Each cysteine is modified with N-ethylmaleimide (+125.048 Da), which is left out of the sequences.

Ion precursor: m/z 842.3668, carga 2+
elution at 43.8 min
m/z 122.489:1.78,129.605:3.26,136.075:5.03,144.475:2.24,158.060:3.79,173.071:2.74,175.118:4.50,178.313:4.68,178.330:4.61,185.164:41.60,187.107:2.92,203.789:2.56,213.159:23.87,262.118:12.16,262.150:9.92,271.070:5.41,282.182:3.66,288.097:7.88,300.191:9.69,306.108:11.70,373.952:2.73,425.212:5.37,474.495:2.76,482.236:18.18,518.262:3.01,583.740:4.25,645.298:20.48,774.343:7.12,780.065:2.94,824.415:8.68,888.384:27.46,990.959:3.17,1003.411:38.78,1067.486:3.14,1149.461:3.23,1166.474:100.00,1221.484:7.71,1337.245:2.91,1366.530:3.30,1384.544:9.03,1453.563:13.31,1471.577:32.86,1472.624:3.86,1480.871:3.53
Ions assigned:
175.118  y1
262.150  y2
425.212  y3
482.236  y4
645.298  y5
774.343  y6
888.384  y7
1003.411  y8
1166.474  y9
583.740  y9²⁺
1384.544  y10
1471.577  y11
213.159  b2
300.191  b3
518.262  b4
1149.461  y9-NH3
1366.530  y10-H2O
1453.563  y11-H2O
282.182  b3-H2O
185.164  a2
187.107  internal-VS
288.097  internal-SW(+31.99)-H2O
306.108  internal-SW(+31.99)
136.075  imm(Y)
Top hit: LVSW(+31.99)YDNEYGYSR
Estimated confidence: highly likely, 90%
Mods: dioxidation on W4
Calculated monoisotopic mass: 1682.7213 Da
Error: -1.3 ppm
Matched intensity: 83%
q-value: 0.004
Observed mass: 1682.719 Da
Order taken from the database: L1-V2

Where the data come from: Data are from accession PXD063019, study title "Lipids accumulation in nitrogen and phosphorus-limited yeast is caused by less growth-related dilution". The study covers Yarrowia lipolytica and Rhodotorula toruloides. Recorded for this sample: strain: IFO0880; material: cells; method: label-free data-dependent acquisition, Orbitrap Fusion Lumos. The protease used was trypsin. The spectra were recorded with HCD fragmentation.